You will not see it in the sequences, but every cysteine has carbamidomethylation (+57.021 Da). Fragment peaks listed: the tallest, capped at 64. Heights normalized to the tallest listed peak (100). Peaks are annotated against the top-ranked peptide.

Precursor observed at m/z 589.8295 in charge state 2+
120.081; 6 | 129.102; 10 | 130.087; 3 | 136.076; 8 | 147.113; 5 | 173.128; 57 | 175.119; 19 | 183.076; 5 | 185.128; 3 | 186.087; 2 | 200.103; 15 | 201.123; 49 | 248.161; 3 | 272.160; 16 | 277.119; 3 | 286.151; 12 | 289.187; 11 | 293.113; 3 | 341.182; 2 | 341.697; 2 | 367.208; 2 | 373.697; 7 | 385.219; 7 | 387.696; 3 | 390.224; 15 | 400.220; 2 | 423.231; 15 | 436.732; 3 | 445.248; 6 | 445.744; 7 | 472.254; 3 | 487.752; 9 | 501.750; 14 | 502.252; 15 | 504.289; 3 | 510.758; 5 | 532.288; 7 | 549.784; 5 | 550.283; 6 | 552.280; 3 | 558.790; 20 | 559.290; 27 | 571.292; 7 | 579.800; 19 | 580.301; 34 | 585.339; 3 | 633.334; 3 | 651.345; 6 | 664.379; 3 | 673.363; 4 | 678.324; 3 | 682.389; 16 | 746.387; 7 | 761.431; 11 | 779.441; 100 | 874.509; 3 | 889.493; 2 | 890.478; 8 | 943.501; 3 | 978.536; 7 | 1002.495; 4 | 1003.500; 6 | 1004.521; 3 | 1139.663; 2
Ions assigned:
mz,ion
129.102,y1-18
130.087,y1-17
147.113,y1
173.128,a2
185.128,int LA
200.103,int AQ
201.123,b2
248.161,y2
272.160,b3
341.697,y6^2+
367.208,y3-18
385.219,y3
390.224,y7^2+
400.220,b4
445.248,y8-18^2+
445.744,y8-17^2+
532.288,int PPSLH
585.339,y5
633.334,int PPSLHT
664.379,y6-18
682.389,y6
761.431,y7-18
779.441,y7
889.493,y8-18
890.478,y8-17
978.536,y9
Likeliest peptide: SLAQPPSLHTK
Confidence: 0.99
Mods: none | Formula: C52H87N15O16 | Theoretical neutral mass: 1177.6455 Da | Mass error: -0.9 ppm | Bonds covered: 8 of 10 | Termini: one end was not made by the enzyme

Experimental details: This one is from Dicentrarchus labrax. Recorded for this sample: material: blood serum. The protease used was trypsin. Spectra from Orbitrap Exploris 480.